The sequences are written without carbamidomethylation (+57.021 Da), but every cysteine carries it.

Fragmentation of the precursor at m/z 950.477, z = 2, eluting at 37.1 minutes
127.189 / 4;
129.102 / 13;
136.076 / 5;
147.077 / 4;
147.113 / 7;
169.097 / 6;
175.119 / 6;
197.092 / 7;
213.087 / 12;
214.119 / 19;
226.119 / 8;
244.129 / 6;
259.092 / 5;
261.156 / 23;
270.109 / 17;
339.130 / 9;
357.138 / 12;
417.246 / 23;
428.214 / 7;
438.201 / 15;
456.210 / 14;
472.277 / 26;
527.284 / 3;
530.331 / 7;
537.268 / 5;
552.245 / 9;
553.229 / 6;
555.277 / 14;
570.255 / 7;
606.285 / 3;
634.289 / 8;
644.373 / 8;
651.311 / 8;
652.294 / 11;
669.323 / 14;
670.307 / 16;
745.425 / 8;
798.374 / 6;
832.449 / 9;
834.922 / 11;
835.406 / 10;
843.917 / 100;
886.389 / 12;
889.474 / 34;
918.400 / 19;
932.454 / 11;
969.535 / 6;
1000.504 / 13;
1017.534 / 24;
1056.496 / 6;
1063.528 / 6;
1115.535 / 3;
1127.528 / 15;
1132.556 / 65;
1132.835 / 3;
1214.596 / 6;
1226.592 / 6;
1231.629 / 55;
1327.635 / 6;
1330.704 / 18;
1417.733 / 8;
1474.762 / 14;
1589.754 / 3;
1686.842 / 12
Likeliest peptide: VNPDGSVVDQGSTNLGVNK
Est. probability: 99%
Mods: none; Elemental formula: C78H130N24O31; Calculated mass: 1898.9334 Da; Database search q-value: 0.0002
Interpreted peaks: y1-H2O = 129.102, y1 = 147.113, b2-NH3 = 197.092, PD internal = 213.087, b2 = 214.119, y2-NH3 = 244.129, y2 = 261.156, PDG internal = 270.109, y4 = 417.246, PDGSV internal = 456.210, y5 = 530.331, b6-H2O = 552.245, b6-NH3 = 553.229, PDGSVV internal = 555.277, b6 = 570.255, y6 = 644.373, b7-H2O = 651.311, b7-NH3 = 652.294, b7 = 669.323, y7 = 745.425, y8 = 832.449, y17-H2O^2+ = 834.922, y17-NH3^2+ = 835.406, y17^2+ = 843.917, y9 = 889.474, y10-NH3 = 1000.504, y10 = 1017.534, y11-NH3 = 1115.535, y11 = 1132.556, y12-NH3 = 1214.596, y12 = 1231.629, y13 = 1330.704, y14 = 1417.733, y15 = 1474.762, y17 = 1686.842

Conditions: Proteolysis was carried out with trypsin. Note that fragmentation was by HCD.